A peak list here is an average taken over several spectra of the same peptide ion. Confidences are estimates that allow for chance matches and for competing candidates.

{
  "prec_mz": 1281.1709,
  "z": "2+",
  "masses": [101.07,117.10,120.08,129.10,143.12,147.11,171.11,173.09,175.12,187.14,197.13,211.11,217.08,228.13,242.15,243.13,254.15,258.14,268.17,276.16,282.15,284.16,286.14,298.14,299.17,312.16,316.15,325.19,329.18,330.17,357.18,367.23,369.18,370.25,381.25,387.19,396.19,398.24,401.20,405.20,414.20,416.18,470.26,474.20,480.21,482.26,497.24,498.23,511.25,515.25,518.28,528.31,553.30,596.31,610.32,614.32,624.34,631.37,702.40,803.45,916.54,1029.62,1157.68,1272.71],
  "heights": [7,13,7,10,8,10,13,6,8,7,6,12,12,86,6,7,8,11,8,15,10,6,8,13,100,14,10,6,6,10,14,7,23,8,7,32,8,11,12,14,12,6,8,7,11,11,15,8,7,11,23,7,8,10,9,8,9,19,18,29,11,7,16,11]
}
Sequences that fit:
  VQAVDTIAAGDTFN(deam)GALITALLEEK (high, 99%)
Elemental formula: C113H185N27O40; Calculated monoisotopic mass: 2560.3272 Da; Intensity explained: 73%; Backbone bonds with an ion: 15 of 24; Protein's organism: Escherichia coli; Stretches of unproven order: V1-Q2, D5-T6, I7-F13, G15-A16
Marked peaks: 101.07 [imm. Q]; 120.08 [imm. F]; 129.10 [y1-H2O+]; 143.12 [internal-AV-CO]; 147.11 [y1+]; 171.11 [internal-AV]; 173.09 [internal-TA]; 211.11 [b2-NH3+]; 217.08 [internal-DT]; 228.13 [b2+]; 242.15 [internal-GAL]; 243.13 [internal-LE]; 258.14 [y2-H2O+]; 276.16 [y2+]; 282.15 [b3-NH3+]; 286.14 [internal-AVD]; 298.14 [internal-VDT-H2O]; 299.17 [b3+]; 312.16 [internal-DTI-H2O]; 316.15 [internal-VDT]; 330.17 [internal-DTI]; 357.18 [internal-N(deam)GAL]; 370.25 [a4+]; 387.19 [y3-H2O+]; 398.24 [b4+]; 401.20 [internal-DTIA]; 405.20 [y3+]; 414.20 [internal-QAVD]; 518.28 [y4+]; 596.31 [b6-H2O+]; 614.32 [b6+]; 631.37 [y5+]; 702.40 [y6+]; 803.45 [y7+]; 916.54 [y8+]; 1029.62 [y9+]; 1157.68 [y11+]; 1272.71 [y12+]

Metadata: The origin of the sample is Escherichia coli. Fragmentation method: HCD.